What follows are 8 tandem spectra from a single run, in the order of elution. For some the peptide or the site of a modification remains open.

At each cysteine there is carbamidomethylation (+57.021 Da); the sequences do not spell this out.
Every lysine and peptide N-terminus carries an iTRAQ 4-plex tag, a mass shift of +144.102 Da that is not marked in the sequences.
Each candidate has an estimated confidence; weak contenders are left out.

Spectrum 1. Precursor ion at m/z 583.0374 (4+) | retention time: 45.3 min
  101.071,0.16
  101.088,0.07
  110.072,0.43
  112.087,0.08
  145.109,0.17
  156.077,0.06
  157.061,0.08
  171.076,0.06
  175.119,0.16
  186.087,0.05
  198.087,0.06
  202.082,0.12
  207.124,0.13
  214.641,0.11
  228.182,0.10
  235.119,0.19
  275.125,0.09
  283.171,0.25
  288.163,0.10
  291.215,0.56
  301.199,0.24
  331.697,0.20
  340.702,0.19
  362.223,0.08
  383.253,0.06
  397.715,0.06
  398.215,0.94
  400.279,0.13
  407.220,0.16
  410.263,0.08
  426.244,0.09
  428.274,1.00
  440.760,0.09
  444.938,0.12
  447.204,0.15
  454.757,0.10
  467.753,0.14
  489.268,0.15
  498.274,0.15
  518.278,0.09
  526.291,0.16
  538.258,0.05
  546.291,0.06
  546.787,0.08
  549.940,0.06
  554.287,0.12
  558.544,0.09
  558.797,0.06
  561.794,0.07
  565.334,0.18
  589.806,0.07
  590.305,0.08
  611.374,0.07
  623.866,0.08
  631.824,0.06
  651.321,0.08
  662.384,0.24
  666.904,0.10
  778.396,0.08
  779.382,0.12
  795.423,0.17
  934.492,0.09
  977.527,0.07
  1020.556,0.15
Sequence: VRPNS[+79.9663]DLSNSTGQSPHHK
Chance of being right: 99%
Competing matches: -
Fragment ions: immonium Q (101.071), immonium H (110.072), immonium R-NH3 (112.087), cleaved tag (145.109), internal GQ (186.087), internal SN (202.082), internal PH-CO (207.124), y2++ (214.641), internal PH (235.119), internal HH (275.125), y3++ (283.171), y1 (291.215), y4++ (331.697), b5-H3PO4++ (340.702), b2-NH3 (383.253), b6-H3PO4++ (398.215), b2 (400.279), y2-H2O (410.263), y2 (428.274), b6++ (447.204), b7-H3PO4++ (454.757), y7++ (467.753), b8-H3PO4++ (498.274), y8++ (518.278), b8-H2O++ (538.258), p-H3PO4++++ (558.544), p-H3PO4++++ isotope (558.797), y9++ (561.794), y3 (565.334), b4 (611.374), y4 (662.384), b6-H3PO4 (795.423), y7 (934.492)

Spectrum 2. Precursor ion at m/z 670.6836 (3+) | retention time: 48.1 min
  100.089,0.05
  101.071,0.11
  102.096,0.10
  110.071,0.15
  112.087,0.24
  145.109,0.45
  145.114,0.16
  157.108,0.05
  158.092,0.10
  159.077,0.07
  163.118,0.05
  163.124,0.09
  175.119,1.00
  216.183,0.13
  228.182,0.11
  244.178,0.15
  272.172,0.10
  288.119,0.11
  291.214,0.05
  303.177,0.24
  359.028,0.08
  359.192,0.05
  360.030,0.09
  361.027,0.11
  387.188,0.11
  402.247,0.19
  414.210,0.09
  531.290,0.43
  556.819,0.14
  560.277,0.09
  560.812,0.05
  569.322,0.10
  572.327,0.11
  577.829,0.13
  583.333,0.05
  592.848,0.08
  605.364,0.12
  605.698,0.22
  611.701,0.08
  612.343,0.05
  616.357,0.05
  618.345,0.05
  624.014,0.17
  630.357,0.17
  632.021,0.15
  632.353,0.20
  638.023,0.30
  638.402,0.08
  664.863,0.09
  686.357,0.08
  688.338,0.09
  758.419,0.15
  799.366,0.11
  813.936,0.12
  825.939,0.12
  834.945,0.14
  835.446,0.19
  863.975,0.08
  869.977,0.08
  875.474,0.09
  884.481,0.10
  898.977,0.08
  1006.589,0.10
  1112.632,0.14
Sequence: VSAEVQPGKSS[+79.9663]PGSRR
Chance of being right: 75%
Competing matches: VSAEVQPGKS[+79.9663]SPGSRR, 20%
Fragment ions for the first candidate: immonium Q (101.071), immonium R-NH3 (112.087), cleaved tag (145.109), y1-H2O (157.108), y1-NH3 (158.092), y1 (175.119), a1 (216.183), b1 (244.178), internal SAE (288.119), internal SAEV (387.188), b3 (402.247), b4 (531.290), y5 (572.327), y10-H3PO4++ (577.829), b9++ (592.848), b5-H2O (612.343), b5 (630.357), p-H3PO4+++ (638.023), b6 (758.419), y15-H3PO4++ (834.945), y15-H3PO4++ isotope (835.446)

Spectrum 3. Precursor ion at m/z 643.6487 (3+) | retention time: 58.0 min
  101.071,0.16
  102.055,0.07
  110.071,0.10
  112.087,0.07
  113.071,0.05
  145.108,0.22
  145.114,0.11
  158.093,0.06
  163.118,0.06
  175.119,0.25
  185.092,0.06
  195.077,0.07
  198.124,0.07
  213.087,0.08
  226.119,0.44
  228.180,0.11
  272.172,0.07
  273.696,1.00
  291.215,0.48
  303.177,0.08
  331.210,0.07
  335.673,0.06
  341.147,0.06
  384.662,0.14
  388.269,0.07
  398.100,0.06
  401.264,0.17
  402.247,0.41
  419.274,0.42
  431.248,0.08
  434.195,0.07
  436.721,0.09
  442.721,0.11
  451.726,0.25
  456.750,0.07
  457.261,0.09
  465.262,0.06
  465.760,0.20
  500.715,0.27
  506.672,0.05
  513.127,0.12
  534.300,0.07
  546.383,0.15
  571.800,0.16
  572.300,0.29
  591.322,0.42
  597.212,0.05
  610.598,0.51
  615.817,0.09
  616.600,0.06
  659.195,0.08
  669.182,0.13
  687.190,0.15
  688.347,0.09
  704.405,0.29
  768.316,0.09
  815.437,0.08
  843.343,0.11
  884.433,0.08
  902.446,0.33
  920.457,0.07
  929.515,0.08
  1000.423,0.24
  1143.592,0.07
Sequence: RSS[+79.9663]SGSVDPQLGDQK
Chance of being right: 30%
Competing matches: RSSS[+79.9663]GSVDPQLGDQK, 30%; RSSSGS[+79.9663]VDPQLGDQK, 20%; RS[+79.9663]SSGSVDPQLGDQK, 15%
Fragment ions for the first candidate: immonium Q (101.071), immonium R-NH3 (112.087), cleaved tag (145.108), internal DP-CO (185.092), internal PQ-CO (198.124), internal DP (213.087), internal PQ (226.119), y1 (291.215), b5-H2O++ (341.147), b6-H2O++ (384.662), y2-H2O (401.264), y2-NH3 (402.247), y2 (419.274), b7-H2O++ (434.195), b8-H3PO4++ (451.726), y7-NH3++ (456.750), b3-H3PO4 (457.261), y7++ (465.262), b8++ (500.715), y3 (534.300), y4 (591.322), b6-H3PO4 (688.347), y5 (704.405), b6-H2O (768.316), y6-NH3 (815.437), b8-H3PO4 (902.446), y7 (929.515), b8 (1000.423)

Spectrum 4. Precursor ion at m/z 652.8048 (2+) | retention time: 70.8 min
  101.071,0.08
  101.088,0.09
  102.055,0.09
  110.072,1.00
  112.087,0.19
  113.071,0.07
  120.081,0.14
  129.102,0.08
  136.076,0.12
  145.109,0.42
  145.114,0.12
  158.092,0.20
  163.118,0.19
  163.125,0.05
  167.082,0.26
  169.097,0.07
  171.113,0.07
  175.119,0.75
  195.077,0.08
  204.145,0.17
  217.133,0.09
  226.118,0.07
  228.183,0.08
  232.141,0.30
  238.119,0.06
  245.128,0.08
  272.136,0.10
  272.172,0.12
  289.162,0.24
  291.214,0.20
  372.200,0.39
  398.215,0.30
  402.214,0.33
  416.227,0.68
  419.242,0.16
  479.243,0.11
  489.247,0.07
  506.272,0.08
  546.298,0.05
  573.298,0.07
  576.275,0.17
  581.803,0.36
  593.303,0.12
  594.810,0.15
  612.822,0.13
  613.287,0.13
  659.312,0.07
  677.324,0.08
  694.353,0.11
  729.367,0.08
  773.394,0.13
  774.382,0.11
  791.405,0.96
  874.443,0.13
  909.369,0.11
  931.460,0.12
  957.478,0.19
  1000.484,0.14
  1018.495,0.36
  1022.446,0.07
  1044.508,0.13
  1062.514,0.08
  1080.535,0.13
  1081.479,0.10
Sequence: STT[+79.9663]PTSSPFR
Chance of being right: 99%
Competing matches: -
Fragment ions: immonium R-NH3 (112.087), immonium F (120.081), cleaved tag (145.109), y1-NH3 (158.092), y1 (175.119), a1 (204.145), b1 (232.141), y3-NH3 (402.214), b3-H3PO4 (416.227), y3 (419.242), y4-NH3 (489.247), y4 (506.272), y5-NH3 (576.275), y5 (593.303), y6-NH3 (677.324), y6 (694.353), y7-H2O (773.394), y7-NH3 (774.382), y7 (791.405), y8-H3PO4 (874.443)

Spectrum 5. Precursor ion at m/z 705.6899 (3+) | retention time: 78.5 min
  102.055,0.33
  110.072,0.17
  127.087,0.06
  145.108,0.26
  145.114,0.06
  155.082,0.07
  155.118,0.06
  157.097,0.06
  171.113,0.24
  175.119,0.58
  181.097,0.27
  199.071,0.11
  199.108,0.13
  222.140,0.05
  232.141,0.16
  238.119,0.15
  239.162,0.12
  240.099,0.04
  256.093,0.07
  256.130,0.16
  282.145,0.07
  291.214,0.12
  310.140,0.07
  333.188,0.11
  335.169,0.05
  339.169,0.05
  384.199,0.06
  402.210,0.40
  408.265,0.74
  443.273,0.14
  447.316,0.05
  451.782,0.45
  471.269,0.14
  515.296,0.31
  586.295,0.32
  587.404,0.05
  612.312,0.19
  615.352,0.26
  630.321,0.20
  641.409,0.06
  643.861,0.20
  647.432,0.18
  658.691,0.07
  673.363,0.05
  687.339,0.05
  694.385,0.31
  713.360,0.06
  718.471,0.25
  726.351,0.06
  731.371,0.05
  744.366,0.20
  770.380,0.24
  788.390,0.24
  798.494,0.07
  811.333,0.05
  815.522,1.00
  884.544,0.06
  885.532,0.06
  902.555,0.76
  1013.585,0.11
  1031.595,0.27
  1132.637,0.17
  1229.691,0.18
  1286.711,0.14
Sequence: STS[+79.9663]IDTGPTESPASLKR
Chance of being right: 98%
Competing matches: -
Fragment ions: immonium E (102.055), internal GP-CO (127.087), cleaved tag (145.108), internal GP (155.082), internal PT-CO (171.113), y1 (175.119), internal PT-H2O (181.097), internal PT (199.108), b1 (232.141), internal TGP-H2O (238.119), internal TGP (256.130), b2 (333.188), b3-H3PO4 (402.210), y6++ (408.265), y2 (447.316), y7++ (451.782), b4-H3PO4 (515.296), y10++ (615.352), b5-H3PO4 (630.321), internal PASLK (641.409), y11++ (643.861), y4 (647.432), y12++ (694.385), y5 (718.471), b6-H3PO4 (731.371), b7-H3PO4 (788.390), y6-NH3 (798.494), b6-H2O (811.333), y6 (815.522), y7-H2O (884.544), y7-NH3 (885.532), y7 (902.555), y8-H2O (1013.585), y8 (1031.595), y9 (1132.637), y10 (1229.691), y11 (1286.711)

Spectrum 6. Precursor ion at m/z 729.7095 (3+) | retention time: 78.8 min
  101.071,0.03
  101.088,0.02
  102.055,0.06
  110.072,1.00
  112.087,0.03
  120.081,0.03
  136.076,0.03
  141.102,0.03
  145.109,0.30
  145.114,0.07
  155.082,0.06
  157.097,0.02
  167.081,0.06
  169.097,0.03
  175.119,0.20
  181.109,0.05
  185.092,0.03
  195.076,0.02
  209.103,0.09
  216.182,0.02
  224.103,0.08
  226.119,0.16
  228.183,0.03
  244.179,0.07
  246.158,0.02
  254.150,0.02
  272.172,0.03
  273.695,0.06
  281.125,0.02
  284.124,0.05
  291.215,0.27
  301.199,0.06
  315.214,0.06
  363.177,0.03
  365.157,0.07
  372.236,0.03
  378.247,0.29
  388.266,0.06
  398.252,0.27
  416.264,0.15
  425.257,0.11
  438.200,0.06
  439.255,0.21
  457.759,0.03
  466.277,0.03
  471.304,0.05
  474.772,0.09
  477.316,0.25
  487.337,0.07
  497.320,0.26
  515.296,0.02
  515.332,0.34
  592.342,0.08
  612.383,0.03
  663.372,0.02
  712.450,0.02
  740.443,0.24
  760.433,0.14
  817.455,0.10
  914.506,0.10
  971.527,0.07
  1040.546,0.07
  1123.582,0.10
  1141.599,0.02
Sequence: VATVPQHATS[+79.9663]GPGPADVSK
Chance of being right: 85%
Competing matches: VATVPQHAT[+79.9663]SGPGPADVSK, 10%
Fragment ions for the first candidate: immonium Q (101.071), immonium H (110.072), internal PA-CO (141.102), cleaved tag (145.109), internal GP (155.082), internal PA (169.097), internal HA-CO (181.109), internal HA (209.103), a1 (216.182), internal PQ (226.119), b1 (244.179), internal PAD (284.124), y1 (291.215), b2 (315.214), internal PQH (363.177), y2 (378.247), a3 (388.266), b3-H2O (398.252), b3 (416.264), internal PGPAD (438.200), b7++ (439.255), y8++ (457.759), b8++ (474.772), y3 (477.316), a4 (487.337), b4-H2O (497.320), b4 (515.332), y4 (592.342), b5 (612.383), a6 (712.450), b6 (740.443), y6 (760.433), y7 (817.455), y8 (914.506), y9 (971.527), y10-H3PO4 (1040.546), y11-H3PO4 (1141.599)

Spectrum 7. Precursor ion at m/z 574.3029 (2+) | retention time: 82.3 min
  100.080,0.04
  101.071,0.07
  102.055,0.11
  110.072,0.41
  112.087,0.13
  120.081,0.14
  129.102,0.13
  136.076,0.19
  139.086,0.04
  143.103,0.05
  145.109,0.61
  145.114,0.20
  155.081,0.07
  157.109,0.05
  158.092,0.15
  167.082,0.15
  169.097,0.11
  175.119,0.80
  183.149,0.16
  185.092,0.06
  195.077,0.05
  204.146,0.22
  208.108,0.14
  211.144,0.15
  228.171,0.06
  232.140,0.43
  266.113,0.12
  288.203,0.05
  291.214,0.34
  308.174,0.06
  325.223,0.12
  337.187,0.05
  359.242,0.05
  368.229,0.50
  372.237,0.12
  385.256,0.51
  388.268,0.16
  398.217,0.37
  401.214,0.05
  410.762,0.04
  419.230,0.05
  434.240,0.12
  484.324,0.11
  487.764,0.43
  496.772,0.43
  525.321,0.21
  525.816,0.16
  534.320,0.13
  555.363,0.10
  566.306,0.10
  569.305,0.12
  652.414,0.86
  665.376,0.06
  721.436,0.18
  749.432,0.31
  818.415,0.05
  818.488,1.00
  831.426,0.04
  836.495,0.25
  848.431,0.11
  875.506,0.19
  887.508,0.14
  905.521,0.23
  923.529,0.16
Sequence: SPS[+79.9663]PAVPLR
Chance of being right: 99%
Competing matches: -
Fragment ions: immonium R-NH3 (112.087), cleaved tag (145.109), y1-H2O (157.109), y1-NH3 (158.092), internal PA (169.097), y1 (175.119), internal PL-CO (183.149), a1 (204.146), internal PL (211.144), b1 (232.140), y2 (288.203), y3-NH3 (368.229), y3 (385.256), b3-H3PO4 (398.217), y4 (484.324), y5 (555.363), b5-H3PO4 (566.306), y6 (652.414), b6-H3PO4 (665.376), y7-H3PO4 (721.436), y8-H3PO4 (818.488), b8-H3PO4 (875.506)

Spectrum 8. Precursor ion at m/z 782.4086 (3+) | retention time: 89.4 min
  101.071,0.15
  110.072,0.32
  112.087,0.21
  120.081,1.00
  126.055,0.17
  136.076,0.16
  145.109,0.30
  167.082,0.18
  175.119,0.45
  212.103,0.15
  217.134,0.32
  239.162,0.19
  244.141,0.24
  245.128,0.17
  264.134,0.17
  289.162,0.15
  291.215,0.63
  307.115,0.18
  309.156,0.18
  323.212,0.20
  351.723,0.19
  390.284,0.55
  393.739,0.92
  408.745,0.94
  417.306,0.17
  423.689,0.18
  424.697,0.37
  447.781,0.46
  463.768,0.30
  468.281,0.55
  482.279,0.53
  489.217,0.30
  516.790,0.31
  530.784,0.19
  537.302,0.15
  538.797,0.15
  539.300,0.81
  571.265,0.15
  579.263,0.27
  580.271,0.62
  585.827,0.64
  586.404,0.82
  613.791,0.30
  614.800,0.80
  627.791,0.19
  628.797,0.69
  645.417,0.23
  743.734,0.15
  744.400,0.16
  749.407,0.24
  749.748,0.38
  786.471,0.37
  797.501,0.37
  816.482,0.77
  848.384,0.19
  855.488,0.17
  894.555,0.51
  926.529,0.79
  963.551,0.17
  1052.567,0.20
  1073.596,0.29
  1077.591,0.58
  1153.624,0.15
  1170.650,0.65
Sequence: KVEGNFNPFAS[+79.9663]PQKNR
Chance of being right: 99%
Competing matches: -
Fragment ions: immonium Q (101.071), immonium R-NH3 (112.087), immonium F (120.081), cleaved tag (145.109), y1 (175.119), internal NP (212.103), internal PF-CO (217.134), internal PF (245.128), y2 (289.162), b3++ (323.212), b4++ (351.723), y5++ (393.739), b5++ (408.745), b1 (417.306), y7-H3PO4++ (463.768), b6++ (482.279), b7-NH3++ (530.784), y8-H3PO4++ (537.302), b7++ (539.300), y9-H3PO4++ (585.827), b3 (645.417), p-H3PO4+++ (749.748), y5 (786.471), b5 (816.482), y6-H3PO4 (855.488), y7-H3PO4 (926.529), b6 (963.551), y8-H3PO4 (1073.596), b7 (1077.591), y9-H3PO4 (1170.650)

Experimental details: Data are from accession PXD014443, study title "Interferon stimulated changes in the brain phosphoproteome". Organism(s): Mus musculus. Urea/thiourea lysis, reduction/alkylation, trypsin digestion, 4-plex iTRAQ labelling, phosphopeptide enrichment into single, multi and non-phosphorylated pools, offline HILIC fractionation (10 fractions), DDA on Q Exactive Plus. The sample: material: primary astrocytes; extract: singly phosphorylated peptides; fraction: 2. The protease here was trypsin.